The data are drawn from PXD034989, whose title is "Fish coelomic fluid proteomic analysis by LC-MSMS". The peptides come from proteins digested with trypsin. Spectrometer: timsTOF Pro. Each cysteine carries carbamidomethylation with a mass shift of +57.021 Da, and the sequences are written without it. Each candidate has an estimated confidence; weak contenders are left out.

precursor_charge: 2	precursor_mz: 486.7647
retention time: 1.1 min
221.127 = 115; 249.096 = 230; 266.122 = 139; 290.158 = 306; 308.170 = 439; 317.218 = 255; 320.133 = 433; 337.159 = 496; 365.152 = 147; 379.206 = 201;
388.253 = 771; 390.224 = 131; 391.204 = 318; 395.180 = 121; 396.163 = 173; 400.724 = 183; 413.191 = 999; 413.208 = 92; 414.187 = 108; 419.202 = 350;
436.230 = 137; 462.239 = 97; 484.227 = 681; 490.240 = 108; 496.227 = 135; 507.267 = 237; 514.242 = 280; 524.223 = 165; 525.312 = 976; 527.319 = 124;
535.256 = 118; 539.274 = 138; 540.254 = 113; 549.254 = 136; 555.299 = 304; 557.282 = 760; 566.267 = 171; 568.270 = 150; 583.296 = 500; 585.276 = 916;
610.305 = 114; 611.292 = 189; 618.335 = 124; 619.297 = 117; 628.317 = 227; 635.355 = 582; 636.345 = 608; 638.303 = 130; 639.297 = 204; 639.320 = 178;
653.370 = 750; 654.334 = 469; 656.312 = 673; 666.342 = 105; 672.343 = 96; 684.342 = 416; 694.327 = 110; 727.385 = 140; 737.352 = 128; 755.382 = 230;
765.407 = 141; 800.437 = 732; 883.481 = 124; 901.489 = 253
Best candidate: ATFQHAVAK (99%)
Molecular formula: C44H69N13O12; Calculated monoisotopic mass: 971.5189 Da; Bonds covered: 7 of 8; Residues the ladder does not order: A8-K9
Peak identities: internal-HAV (308.170), y3 (317.218), internal-QHA (337.159), internal-HAVA (379.206), y4 (388.253), y7^2 (400.724), internal-FQH (413.191), internal-QHAV (436.230), internal-FQHA (484.227), internal-TFQH (514.242), y5 (525.312), a5 (557.282), b5 (585.276), a6 (628.317), y6-NH3 (636.345), b6-H2O (638.303), y6 (653.370), b6 (656.312), a7 (727.385), b7 (755.382), y7 (800.437), y8-H2O (883.481), y8 (901.489)